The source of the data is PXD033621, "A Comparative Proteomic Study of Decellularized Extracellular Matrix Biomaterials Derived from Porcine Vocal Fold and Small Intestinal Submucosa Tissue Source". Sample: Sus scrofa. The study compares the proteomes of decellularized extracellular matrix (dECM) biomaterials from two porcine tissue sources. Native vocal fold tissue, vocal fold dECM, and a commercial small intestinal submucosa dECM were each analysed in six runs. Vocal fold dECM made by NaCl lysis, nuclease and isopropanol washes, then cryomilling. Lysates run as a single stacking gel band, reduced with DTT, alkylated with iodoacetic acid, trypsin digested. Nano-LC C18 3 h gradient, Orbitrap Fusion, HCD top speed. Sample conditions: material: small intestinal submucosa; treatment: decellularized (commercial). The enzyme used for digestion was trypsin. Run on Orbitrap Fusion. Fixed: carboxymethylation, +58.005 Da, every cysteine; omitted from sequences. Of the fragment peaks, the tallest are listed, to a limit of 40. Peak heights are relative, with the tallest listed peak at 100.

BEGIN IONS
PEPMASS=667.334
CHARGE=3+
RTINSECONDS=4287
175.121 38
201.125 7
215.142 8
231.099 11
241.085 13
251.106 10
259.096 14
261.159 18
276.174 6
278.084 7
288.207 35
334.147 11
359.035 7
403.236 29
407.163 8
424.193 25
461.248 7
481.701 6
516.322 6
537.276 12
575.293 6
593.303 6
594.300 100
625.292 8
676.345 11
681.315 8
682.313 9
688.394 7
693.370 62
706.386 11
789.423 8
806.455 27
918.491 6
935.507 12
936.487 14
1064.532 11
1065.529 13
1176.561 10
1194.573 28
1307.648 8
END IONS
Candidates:
  FKSETITEEELVGLM[Dioxidation]NK, probability 90%
Mods: dioxidation on M15
Elemental formula: C86H142N20O32S
Observed mass: 1998.980 Da
Residues whose order the peaks leave open: F1-K2, S3-T5, T7-E8, N16-K17
Marked peaks: 261.159: y2, 424.193: y3, 537.276: y4, 594.300: y5, 693.370: y6, 806.455: y7, 935.507: y8, 1064.532: y9, 276.174: b2, 593.303: b5, 706.386: b6, 936.487: b8, 1065.529: b9, 1194.573: b10, 1307.648: b11, 407.163: y3-NH3, 676.345: y6-NH3, 575.293: b5-H2O, 789.423: b7-H2O, 1176.561: b10-H2O, 215.142: internal TI, 231.099: internal ET, 241.085: internal EE-H2O, 259.096: internal EE, 278.084: internal M[Dioxidation]N, 334.147: internal GLM[Dioxidation]